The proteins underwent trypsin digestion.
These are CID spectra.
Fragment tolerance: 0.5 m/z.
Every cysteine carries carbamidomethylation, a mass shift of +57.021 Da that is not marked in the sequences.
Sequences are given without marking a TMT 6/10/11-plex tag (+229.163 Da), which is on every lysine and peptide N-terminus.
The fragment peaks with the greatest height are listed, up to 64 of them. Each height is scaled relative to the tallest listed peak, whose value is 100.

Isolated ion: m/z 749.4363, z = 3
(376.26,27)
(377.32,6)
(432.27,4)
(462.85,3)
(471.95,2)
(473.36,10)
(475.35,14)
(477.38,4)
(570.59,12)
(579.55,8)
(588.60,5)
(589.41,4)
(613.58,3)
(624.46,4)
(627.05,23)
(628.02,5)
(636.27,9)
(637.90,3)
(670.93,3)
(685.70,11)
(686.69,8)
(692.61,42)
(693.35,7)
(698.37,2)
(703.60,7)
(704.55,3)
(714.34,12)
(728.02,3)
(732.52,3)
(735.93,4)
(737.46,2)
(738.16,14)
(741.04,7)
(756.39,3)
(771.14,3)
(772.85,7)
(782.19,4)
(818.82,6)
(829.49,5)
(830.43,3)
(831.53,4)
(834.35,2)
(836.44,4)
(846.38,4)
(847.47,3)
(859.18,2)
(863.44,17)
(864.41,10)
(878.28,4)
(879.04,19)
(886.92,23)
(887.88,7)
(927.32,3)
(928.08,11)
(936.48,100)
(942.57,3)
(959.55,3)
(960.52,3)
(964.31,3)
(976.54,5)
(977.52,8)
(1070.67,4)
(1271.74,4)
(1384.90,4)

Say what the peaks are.
b15^2 (936.48), b11^2 (692.61), y1 (376.26), b14^2 or y14-H2O^2 (886.92), b10-H2O^2 (627.05), y5 (863.44), y2 (475.35), b9-H2O^2 (570.59), y5 13C (864.41), b10^2 (636.27), b9^2 (579.55), y1 13C (377.32), y6 (976.54), y5^2 (432.27), b8 (1070.67), b7 (942.57), y6-NH3 (959.55)

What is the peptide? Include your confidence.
{"IINTASIQSLICNNVK": "very high"}

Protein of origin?
Prostaglandin G/H synthase 2 (Ptgs2, Q05769), residues 544 to 559.

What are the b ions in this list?
b7, b8, b9, b10, b11 and b15.